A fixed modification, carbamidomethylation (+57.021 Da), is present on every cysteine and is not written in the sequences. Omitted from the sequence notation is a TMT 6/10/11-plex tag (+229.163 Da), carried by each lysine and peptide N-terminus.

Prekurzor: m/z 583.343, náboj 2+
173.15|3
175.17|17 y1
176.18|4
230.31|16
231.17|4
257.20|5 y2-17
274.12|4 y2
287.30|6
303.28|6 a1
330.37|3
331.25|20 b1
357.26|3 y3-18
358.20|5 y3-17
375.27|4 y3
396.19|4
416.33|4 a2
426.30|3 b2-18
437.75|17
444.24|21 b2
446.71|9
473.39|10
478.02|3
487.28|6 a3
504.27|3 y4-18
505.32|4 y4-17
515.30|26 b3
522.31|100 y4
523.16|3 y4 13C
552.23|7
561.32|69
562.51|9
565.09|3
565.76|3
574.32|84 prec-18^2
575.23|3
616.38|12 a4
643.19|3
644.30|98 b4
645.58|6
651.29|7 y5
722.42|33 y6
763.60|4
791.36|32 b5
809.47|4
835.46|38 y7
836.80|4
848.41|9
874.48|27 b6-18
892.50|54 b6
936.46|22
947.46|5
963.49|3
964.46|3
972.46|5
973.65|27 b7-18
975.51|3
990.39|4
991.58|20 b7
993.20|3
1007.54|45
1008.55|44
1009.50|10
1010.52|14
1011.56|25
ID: TIAEFTVR, 99%
Molecular formula: C50[13C]4H89N12[15N]O15 | Monoisotopic mass: 1164.6706 Da | Intensity explained: 63% | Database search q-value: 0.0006 | Protein: Transmembrane protein (PAPYR_2626, A0ABQ8US48) | Measured neutral mass: 1164.671 Da | Order not fixed by the main ion series: none

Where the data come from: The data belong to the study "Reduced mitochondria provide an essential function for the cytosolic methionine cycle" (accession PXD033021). Species: Paratrimastix pyriformis. Enzyme: trypsin. Which instrument and fragmentation? Orbitrap Fusion and CID. Expect fragment mass errors of up to 0.5 m/z.